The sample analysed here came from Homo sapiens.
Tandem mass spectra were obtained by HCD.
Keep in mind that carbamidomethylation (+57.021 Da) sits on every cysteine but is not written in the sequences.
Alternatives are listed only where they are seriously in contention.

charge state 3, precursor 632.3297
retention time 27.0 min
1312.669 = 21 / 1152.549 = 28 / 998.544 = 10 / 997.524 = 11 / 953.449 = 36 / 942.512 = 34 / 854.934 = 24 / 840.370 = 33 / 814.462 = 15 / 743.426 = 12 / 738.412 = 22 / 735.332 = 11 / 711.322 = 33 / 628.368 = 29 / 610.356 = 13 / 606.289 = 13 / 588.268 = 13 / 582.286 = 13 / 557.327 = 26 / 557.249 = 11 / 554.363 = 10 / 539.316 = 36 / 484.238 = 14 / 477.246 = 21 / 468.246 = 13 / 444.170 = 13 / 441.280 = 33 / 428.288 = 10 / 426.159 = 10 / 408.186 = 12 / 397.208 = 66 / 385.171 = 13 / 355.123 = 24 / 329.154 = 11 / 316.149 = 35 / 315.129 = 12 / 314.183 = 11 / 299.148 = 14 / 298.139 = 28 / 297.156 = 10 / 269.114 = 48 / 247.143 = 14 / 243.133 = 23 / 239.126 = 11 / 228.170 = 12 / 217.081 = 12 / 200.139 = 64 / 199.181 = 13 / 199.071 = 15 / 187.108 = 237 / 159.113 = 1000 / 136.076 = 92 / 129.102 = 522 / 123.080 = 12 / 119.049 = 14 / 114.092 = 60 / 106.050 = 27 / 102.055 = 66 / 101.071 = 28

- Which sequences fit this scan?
  SVESVKLAQLEENAKYS
Assignment confidence: 0.99

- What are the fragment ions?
  159.11  a2
187.11  b2
136.08  Y immonium
102.06  E immonium
397.21  y3
200.14  int. AK
269.11  y2
953.45  y8
316.15  b3
942.51  b9
441.28  int. KLAQ
711.32  y6
840.37  y7
298.14  b3-H2O
101.07  Q immonium
1152.55  y10
106.05  y1
854.93  y15²⁺
243.13  int. LE
477.25  int. NAKY
199.07  int. ES-H2O
814.46  b8
484.24  b5-H2O
444.17  int. EENA
582.29  y5
385.17  b4-H2O
468.25  y4
217.08  int. ES
315.13  int. ENA
743.43  b7
228.17  int. VK
314.18  int. NAK
428.29  int. SVKL